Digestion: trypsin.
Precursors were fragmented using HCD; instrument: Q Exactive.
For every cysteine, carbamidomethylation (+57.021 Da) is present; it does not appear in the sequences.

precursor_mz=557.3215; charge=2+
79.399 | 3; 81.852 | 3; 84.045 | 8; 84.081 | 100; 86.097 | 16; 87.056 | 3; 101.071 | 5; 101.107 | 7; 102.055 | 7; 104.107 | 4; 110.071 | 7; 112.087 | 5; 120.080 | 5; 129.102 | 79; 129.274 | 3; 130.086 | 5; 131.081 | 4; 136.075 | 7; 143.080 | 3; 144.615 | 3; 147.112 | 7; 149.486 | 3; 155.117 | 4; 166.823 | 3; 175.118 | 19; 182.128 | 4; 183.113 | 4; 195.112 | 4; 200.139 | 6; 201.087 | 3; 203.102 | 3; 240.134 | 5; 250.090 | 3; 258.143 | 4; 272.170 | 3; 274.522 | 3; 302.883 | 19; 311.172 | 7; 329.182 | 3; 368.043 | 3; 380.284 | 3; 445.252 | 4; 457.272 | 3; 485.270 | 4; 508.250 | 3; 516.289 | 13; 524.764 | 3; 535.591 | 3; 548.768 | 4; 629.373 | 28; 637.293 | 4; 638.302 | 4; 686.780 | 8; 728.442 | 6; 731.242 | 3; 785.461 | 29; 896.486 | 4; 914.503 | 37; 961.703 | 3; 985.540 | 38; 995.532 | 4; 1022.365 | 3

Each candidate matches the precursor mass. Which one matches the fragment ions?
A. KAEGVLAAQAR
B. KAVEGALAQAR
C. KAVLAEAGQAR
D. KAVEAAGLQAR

Candidate A.

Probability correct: 0.99
Marked peaks: immonium E-H2O at 84.045, immonium K-NH3 at 84.081, immonium L/I at 86.097, immonium Q at 101.071, a1 at 101.107, immonium E at 102.055, immonium R-NH3 at 112.087, y1 at 175.118, b2-H2O at 182.128, b2-NH3 at 183.113, b2 at 200.139, b3-H2O at 311.172, b3 at 329.182, y4 at 445.252, a5 at 457.272, b5 at 485.270, y5 at 516.289, y6 at 629.373, y7 at 728.442, y8 at 785.461, y9-H2O at 896.486, y9 at 914.503, y10 at 985.540